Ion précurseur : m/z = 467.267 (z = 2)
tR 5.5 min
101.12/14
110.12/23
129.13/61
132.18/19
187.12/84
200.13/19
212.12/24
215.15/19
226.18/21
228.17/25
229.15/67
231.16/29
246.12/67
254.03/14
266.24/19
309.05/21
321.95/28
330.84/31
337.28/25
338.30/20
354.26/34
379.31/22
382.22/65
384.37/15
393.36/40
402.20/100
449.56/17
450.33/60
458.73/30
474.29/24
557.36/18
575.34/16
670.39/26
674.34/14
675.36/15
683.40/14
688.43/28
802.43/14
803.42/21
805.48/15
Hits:
#1 KHAHTINL 99%
Calculated mass: 932.5192 Da; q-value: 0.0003; Source protein: LIM domain-binding protein 3 (LDB3, O75112); Species: Homo sapiens; Neutral mass: 932.519 Da
Assignments: 101.12 a_1, 110.12 imm(H), 132.18 y_1, 228.17 y_2-H2O, 246.12 y_2, 266.24 b_2, 309.05 a_3, 337.28 b_3, 474.29 b_4, 557.36 b_5-H2O, 575.34 b_5, 670.39 b_6-H2O, 688.43 b_6, 802.43 b_7, 805.48 y_7

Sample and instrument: The biological material was derived from Homo sapiens. Recorded for this sample: material: skeletal muscle biopsy; clinical group: healthy (no neuromuscular disorder); extract: whole tissue protein lysate, tryptic digest. Peptides were generated by digestion with trypsin. For these measurements the instrument was Orbitrap Fusion Lumos and fragmentation was done by HCD. Fragment tolerance: 0.5 m/z.